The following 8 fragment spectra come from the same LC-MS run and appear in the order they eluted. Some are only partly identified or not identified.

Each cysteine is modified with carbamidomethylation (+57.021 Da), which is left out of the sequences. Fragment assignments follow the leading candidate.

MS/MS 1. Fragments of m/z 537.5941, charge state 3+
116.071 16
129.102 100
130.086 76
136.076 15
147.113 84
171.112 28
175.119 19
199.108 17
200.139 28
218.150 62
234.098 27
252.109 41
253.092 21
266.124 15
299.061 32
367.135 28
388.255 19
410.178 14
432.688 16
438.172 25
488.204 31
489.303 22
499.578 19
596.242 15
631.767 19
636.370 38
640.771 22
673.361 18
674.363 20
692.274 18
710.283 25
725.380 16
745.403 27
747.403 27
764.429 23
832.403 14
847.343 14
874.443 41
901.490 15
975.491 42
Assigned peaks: y1-H2O 129.102; y1-NH3 130.086; y1 147.113; internal-GI 171.112; y2-H2O 200.139; y2 218.150; b3-H2O 234.098; b3 252.109; internal-HD 253.092; internal-QH 266.124; b4 367.135; y4 388.255; a5 410.178; b5 438.172; b10 2+ 488.204; y5 489.303; y14 3+ 499.578; b13-H2O 2+ 631.767; y6 636.370; b13 2+ 640.771; b8-H2O 692.274; b8 710.283; y7-NH3 747.403; y7 764.429; b9 847.343; y8 901.490
Ranked matches:
1. GGHDAGSQHQFTGIAK (confidence 99%)
Calculated monoisotopic mass: 1609.7597 Da
From protein: ATP synthase membrane subunit k (atp5md, A0A671UAD0)

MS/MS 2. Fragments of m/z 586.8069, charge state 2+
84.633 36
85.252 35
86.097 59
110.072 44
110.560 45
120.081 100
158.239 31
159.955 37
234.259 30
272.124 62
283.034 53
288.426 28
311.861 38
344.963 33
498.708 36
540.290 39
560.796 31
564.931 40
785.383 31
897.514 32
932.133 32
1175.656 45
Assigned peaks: L/I immonium 86.097; H immonium 110.072; F immonium 120.081; b3 272.124; y4 540.290
Ranked matches:
1. (ac)-ASAFLTHQQK (confidence 60%)
2. none of these (confidence 40%)

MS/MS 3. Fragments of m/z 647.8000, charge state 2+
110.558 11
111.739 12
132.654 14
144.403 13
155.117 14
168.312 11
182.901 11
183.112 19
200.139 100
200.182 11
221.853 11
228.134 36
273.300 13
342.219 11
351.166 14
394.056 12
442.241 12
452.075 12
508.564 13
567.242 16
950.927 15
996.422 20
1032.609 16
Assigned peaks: a2 200.139; b2 228.134; y3 351.166; y5 567.242; y9 996.422
Ranked matches:
1. NLADSINSEM(ox)GK (confidence 90%)
Calculated monoisotopic mass: 1293.5871 Da
From protein: Phenylalanine-4-hydroxylase (PAH, A0A671WT04)

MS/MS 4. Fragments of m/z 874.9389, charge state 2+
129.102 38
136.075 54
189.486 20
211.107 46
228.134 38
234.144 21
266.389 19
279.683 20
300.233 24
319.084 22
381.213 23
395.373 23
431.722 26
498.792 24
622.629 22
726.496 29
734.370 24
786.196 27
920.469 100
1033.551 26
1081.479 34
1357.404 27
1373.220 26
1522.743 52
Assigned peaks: y1-H2O 129.102; b2-NH3 211.107; b2 228.134; y2 234.144; y3 381.213; y8 920.469; y9 1033.551
Ranked matches:
1. VQASNSELPEAEIFSK (confidence 90%)
Calculated monoisotopic mass: 1747.8628 Da
From protein: Aromatic-L-amino-acid decarboxylase (DDC, A0A671XEJ5)

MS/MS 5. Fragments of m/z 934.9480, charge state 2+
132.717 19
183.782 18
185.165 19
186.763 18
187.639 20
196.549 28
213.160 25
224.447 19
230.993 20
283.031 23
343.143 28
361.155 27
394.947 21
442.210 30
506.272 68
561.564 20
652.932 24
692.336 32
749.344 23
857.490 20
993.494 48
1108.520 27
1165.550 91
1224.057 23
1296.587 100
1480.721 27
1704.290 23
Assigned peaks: a2 185.165; b2 213.160; internal-LCS-H2O 343.143; internal-LCS 361.155; b4-H2O 442.210; y4 506.272; y6 692.336; y9 993.494; y10 1108.520; y11 1165.550; y12 1296.587
Ranked matches:
1. VLCSIMGDTSLGEPYAR (confidence 90%)
Calculated monoisotopic mass: 1867.8808 Da
From protein: Serine protease 59, putative (prss59, A0A671XAI2)

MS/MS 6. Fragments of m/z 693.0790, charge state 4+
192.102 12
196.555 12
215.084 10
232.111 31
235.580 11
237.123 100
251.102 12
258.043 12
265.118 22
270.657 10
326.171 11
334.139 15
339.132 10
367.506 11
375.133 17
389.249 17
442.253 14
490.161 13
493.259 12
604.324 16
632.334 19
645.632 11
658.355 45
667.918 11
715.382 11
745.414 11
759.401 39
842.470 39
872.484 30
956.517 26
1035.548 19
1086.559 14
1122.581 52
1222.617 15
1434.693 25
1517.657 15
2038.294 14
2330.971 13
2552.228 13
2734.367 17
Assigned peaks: y3 389.249; y5 632.334; y6 745.414; y7 842.470; y8 956.517; y10 1222.617; y12 1434.693
Ranked matches:
1. TDCVDIFYLHAPDHENPIQDTLR (confidence 90%)
Calculated monoisotopic mass: 2768.2864 Da
From protein: Aldo-keto reductase family 7, member A3 (aflatoxin aldehyde reductase) (AKR7L, A0A671VY32)

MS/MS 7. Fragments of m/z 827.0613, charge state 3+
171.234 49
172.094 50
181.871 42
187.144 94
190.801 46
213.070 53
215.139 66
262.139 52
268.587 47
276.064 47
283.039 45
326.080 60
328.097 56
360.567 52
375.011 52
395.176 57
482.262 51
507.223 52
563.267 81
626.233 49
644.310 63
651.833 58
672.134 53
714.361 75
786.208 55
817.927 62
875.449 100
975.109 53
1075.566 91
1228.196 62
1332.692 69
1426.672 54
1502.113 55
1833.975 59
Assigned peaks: a2 187.144; b2 215.139; y2 262.139; y5 563.267; y8 875.449; y10 1075.566
Ranked matches:
1. TINPTDGM(ox)AICDVSLAQISDVDK (confidence 60%)
2. none of these (confidence 40%)

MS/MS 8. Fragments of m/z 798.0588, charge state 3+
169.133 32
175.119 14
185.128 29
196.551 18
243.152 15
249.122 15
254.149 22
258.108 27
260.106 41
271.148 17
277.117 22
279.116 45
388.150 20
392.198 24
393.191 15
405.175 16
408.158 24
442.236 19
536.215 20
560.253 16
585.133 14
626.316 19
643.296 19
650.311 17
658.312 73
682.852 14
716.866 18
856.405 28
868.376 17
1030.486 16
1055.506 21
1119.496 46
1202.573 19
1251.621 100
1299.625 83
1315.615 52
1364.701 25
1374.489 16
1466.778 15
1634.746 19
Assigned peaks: y1 175.119; b2 185.128; internal-PVG 254.149; internal-FMI 392.198; y3 393.191; internal-QEF 405.175; internal-EFM 408.158; internal-MQEF 536.215; y10 2+ 560.253; y12-CH4SO 2+ 626.316; y12 2+ 658.312; y7-CH4SO 856.405; y18-NH3 2+ 1030.486; y10-CH4SO 1055.506; y10 1119.496; y12-CH4SO 1251.621; y12 1315.615; y13-CH4SO 1364.701
Ranked matches:
1. LAMQEFMILPVGAANFHEAM(ox)R (confidence 90%)
Calculated monoisotopic mass: 2391.1538 Da
From protein: Beta-enolase (ENO3, A0A671TZ14)

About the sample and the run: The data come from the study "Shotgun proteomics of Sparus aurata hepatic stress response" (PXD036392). The sample material stems from Sparus aurata. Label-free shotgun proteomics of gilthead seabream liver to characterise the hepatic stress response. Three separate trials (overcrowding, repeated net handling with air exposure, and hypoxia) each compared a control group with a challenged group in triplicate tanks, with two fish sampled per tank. Recorded for this sample: material: liver; trial: net handling; time: 45 days. The enzyme used for digestion was trypsin. The peptides were measured on Q Exactive.